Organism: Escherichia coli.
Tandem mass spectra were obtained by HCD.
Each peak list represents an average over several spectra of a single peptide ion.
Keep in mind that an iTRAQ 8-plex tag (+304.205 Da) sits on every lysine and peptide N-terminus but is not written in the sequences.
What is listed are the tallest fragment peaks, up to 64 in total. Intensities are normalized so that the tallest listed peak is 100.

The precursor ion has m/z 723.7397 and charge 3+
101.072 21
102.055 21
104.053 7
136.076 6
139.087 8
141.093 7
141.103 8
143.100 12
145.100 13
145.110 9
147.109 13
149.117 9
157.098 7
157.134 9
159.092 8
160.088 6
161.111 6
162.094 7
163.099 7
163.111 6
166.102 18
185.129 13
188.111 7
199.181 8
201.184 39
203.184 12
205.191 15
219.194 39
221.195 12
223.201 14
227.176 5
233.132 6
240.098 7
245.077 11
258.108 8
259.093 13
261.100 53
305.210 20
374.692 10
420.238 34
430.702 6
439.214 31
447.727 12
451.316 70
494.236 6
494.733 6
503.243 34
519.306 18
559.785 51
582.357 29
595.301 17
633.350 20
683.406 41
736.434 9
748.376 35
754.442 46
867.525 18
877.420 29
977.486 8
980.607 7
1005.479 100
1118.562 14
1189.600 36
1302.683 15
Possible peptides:
- DVNDEQLALIATMK [99%]
Modified residues: only the fixed ones; Molecular formula: C80[13C]14H161N23[15N]2O30S; Source protein: Xaa-Pro dipeptidase (pepQ, P21165); Residues: 276-289; Taxon: Escherichia coli
Fragment assignments:
* 1005.48 = b(6)
* 451.32 = y(1)
* 754.44 = y(4)
* 683.41 = y(3)
* 1189.60 = b(8)
* 748.38 = b(4)
* 420.24 = b(1)
* 877.42 = b(5)
* 582.36 = y(2)
* 101.07 = imm(Q)
* 102.06 = imm(E)
* 305.21 = cleaved tag
* 633.35 = b(3)
* 867.53 = y(5)
* 519.31 = b(2)
* 1302.68 = b(9)
* 1118.56 = b(7)
* 185.13 = internal LA
* 245.08 = internal DE
* 157.13 = internal LA-CO
* 736.43 = y(4)-H2O
* 199.18 = internal LI-CO
* 977.49 = a(6)
* 258.11 = internal EQ
* 104.05 = imm(M)
* 980.61 = y(6)
* 240.10 = internal EQ-H2O
* 227.18 = internal LI